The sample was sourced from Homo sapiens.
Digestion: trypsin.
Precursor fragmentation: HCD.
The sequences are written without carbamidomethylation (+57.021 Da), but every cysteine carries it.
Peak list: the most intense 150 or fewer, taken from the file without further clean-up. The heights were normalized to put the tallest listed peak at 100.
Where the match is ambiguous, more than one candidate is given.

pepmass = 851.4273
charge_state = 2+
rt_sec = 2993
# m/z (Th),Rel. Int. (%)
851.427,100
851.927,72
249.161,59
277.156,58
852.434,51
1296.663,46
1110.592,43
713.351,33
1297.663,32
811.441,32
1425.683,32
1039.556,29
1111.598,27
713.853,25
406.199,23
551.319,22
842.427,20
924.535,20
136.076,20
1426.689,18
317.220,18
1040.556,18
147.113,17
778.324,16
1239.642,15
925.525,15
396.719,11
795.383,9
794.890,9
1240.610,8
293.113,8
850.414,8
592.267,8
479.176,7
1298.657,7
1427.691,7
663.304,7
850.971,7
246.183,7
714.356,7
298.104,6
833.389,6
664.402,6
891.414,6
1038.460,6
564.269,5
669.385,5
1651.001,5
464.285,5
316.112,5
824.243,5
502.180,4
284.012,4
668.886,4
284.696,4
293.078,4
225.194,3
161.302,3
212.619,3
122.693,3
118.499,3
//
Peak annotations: 851.427: p^2 | 851.927: p^2 isotope | 249.161: a(2) | 277.156: b(2) | 852.434: p^2 2nd isotope | 1296.663: y(12) | 1110.592: y(10) | 713.351: y(13)^2 | 1297.663: y(12) isotope | 811.441: y(7) | 1425.683: y(13) | 1039.556: y(9) | 1111.598: y(10) isotope | 713.853: y(13)^2 isotope | 406.199: b(3) | 551.319: y(5) | 842.427: p-H2O^2 | 924.535: y(8) | 136.076: imm. Y | 1426.689: y(13) isotope | 317.220: y(3) | 1040.556: y(9) isotope | 147.113: y(1) | 778.324: b(7) | 1239.642: y(11) | 794.890: y(14)^2 | 293.113: internal-YE | 592.267: b(5) | 479.176: internal-YEGE | 1298.657: y(12) 2nd isotope | 1427.691: y(13) 2nd isotope | 663.304: b(6) | 246.183: y(2) | 714.356: y(13)^2 2nd isotope | 664.402: y(6) | 891.414: b(8) | 1038.460: b(9) | 564.269: a(5) | 464.285: y(4)
Call: LYEGEADIM[+15.9949]ISFAVK
Confidence in the match: 0.99
Modifications: oxidation on M9
Formula: C77H120N16O25S
Calculated monoisotopic mass: 1700.8331 Da
Observed mass: 1700.840 Da
Order not shown by the fragments: none